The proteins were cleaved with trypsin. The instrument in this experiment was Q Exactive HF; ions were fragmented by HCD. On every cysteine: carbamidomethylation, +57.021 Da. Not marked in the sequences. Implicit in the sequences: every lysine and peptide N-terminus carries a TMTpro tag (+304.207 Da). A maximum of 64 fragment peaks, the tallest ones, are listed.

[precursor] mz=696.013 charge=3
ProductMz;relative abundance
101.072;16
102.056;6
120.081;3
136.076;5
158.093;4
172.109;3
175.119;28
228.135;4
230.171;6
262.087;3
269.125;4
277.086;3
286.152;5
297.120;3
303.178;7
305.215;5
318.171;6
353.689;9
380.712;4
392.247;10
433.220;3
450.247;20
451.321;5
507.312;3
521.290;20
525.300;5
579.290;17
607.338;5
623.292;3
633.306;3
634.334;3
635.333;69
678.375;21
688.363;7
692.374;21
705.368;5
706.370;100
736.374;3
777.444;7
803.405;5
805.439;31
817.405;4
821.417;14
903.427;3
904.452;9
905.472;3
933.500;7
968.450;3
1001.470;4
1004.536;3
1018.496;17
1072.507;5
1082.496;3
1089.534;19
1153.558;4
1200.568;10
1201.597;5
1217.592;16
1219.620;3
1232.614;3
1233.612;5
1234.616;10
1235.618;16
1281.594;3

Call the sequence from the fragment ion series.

Converting the precursor at m/z 696.013 (3+) to neutral mass gives 2085.017 Da.

With water plus a proton (19.018) as the starting point, the y ladder from the C-terminus reads:
y1 175.119: +156.101 = R
y2 303.178: +128.059 = Q
y3 450.247: +147.069 = F
y4 579.290: +129.043 = E
y5 692.374: +113.084 = L/I
y6 821.417: +129.043 = E
y7 968.450: +147.033 = M(+15.99)
y8 1082.496: +114.046 = N
y10 1281.594: +199.098 = a gap that fits A + Q (order open)
From the last y ion to the whole peptide (MH+): 804.43 = unidentified residues

The b series goes from the N-terminus, and its starting value is a proton (1.007):
b1 392.247: +391.240 = S with the terminal +304.21
b2 521.290: +129.043 = E
b3 635.333: +114.043 = N
b4 706.370: +71.037 = A
b5 805.439: +99.069 = V
b6 933.500: +128.061 = Q
b7 1004.536: +71.036 = A

The matched sequence, SENAVQANM(ox)ELEFQR, has a theoretical mass of 2085.012 Da. The mass differences alone cannot distinguish L from I.

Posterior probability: 99%
Matched peaks: 101.072 is imm. Q, 102.056 is imm. E, 120.081 is imm. F, 158.093 is y1-NH3, 175.119 is y1, 228.135 is int(VQ), 262.087 is int(NM(ox)), 277.086 is int(M(ox)E), 286.152 is y2-NH3, 303.178 is y2, 305.215 is whole tag, 392.247 is b1, 433.220 is y3-NH3, 450.247 is y3, 521.290 is b2, 579.290 is y4, 607.338 is a3, 635.333 is b3, 678.375 is a4, 688.363 is b4-H2O, 692.374 is y5, 706.370 is b4, 777.444 is a5, 803.405 is y6-H2O, 805.439 is b5, 821.417 is y6, 904.452 is y7-CH4SO, 933.500 is b6, 968.450 is y7, 1004.536 is b7, 1018.496 is y8-CH4SO, 1082.496 is y8, 1089.534 is y9-CH4SO, 1217.592 is y10-CH4SO, 1281.594 is y10